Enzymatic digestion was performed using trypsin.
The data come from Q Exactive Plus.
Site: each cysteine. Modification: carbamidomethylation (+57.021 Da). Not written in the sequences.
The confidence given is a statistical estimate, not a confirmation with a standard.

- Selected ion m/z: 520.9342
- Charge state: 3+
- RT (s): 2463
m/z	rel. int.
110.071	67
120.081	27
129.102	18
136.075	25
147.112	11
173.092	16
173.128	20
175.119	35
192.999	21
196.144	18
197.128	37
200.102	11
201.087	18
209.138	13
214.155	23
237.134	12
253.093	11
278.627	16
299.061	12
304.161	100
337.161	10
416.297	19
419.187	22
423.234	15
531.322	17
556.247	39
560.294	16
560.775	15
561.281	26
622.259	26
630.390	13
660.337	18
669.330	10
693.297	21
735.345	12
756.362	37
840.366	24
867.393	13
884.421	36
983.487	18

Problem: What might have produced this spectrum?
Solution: QLAQHVQSLHDER (confidence 0.99)

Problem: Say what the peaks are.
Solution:
| m/z | ion |
|---|---|
| 175.119 | y1 |
| 304.161 | y2 |
| 419.187 | y3 |
| 556.247 | y4 |
| 278.627 | y4(2+) |
| 669.330 | y5 |
| 756.362 | y6 |
| 884.421 | y7 |
| 983.487 | y8 |
| 560.775 | y9(2+) |
| 867.393 | y7-NH3 |
| 423.234 | b4-H2O |
| 560.294 | b5-H2O |
| 561.281 | b5-NH3 |
| 214.155 | a2 |
| 200.102 | internal AQ |
| 209.138 | internal HV-CO |
| 237.134 | internal HV |
| 253.093 | internal HD |
| 337.161 | internal AQH |
| 110.071 | imm. H |

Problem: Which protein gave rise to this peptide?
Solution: Myosin phosphatase Rho-interacting protein (Q8C8T6), residues 940 to 952; number of other genes with the same peptide: 1.

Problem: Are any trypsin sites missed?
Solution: No site was missed.